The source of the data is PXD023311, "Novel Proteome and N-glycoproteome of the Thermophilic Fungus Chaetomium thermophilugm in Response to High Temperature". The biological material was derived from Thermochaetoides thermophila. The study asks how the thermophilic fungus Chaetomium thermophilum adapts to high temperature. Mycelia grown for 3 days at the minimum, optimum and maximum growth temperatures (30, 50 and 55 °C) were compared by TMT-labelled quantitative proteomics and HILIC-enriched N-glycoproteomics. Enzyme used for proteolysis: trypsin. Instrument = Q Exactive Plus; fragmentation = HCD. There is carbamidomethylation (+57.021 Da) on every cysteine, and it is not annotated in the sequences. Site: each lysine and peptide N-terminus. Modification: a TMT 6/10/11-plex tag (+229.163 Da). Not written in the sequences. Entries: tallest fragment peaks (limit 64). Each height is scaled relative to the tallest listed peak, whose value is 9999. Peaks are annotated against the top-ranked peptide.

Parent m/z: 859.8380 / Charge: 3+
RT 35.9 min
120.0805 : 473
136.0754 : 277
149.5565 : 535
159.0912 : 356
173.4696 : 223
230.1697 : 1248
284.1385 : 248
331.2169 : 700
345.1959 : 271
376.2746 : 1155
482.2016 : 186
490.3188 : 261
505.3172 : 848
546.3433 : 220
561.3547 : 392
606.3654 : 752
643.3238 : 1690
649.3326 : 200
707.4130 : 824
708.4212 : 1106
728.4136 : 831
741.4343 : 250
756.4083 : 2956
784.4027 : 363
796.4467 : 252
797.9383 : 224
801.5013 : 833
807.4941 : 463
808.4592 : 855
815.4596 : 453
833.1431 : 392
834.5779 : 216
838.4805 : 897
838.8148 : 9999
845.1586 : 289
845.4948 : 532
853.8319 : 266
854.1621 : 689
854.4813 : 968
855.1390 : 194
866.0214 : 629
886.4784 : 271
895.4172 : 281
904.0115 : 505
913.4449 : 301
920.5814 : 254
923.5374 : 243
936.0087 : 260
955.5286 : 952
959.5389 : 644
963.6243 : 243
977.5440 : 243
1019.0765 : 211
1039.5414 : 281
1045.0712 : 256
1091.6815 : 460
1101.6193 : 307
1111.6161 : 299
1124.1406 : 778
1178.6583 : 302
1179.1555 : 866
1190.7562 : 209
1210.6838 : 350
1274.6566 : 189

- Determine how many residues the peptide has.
  It has 16 residues.

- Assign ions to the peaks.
  m/z 230.17: cleaved tag
m/z 376.27: y1
m/z 708.42: y8-NH3^2
m/z 1124.14: y15^2
m/z 331.22: b1
m/z 854.16: precursor-NH3^3
m/z 959.54: b7
m/z 845.49: y10^2
m/z 120.08: imm F
m/z 1091.68: y5
m/z 159.09: imm W
m/z 1101.62: b15^2
m/z 853.83: precursor-H2O^3
m/z 741.43: b5
m/z 963.62: y4
m/z 546.34: y5^2
m/z 834.58: y3
m/z 1019.08: y13^2
m/z 1190.76: y6
m/z 1274.66: b9

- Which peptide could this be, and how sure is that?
  TPLAEFAWELVQETKK (strong)

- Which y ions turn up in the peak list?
  y1, y3, y4, y5, y6, y10, y13 and y15.

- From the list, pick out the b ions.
  b1, b5, b7, b9 and b15.